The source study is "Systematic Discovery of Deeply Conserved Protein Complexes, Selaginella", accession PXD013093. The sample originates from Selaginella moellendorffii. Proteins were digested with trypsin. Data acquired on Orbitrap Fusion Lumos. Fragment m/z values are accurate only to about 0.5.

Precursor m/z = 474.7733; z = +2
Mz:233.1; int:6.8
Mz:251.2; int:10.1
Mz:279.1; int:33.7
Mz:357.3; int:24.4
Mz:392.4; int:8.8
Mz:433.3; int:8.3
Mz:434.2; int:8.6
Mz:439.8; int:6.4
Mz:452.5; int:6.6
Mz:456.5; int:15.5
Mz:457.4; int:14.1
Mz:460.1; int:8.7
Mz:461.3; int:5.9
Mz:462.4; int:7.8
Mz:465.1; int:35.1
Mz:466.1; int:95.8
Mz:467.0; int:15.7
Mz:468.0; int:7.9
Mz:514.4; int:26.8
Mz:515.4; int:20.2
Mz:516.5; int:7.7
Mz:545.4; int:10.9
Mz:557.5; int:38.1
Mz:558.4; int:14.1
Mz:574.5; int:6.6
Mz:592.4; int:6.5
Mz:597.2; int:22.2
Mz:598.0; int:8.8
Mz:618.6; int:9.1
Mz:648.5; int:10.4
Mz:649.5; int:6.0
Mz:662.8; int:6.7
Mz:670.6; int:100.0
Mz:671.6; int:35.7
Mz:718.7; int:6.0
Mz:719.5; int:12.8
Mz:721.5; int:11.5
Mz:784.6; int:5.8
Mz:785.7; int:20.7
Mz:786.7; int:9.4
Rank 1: YDLSIPIK
Estimated confidence: very strong
Competing matches: n/a
Mods: none
Elemental formula: C45H73N9O13
Precursor error: -0.8 ppm
Intensity explained: 58%
Bond coverage: 4 of 7
What each peak is: 357.3 (y3), 557.5 (y5), 670.6 (y6), 785.7 (y7), 279.1 (b2), 392.4 (b3), 592.4 (b5), 452.5 (y4-18), 574.5 (b5-18), 784.6 (b7-18), 251.2 (a2), 466.1 (p-18^2+), 558.4 (y5 iso1), 671.6 (y6 iso1), 786.7 (y7 iso1)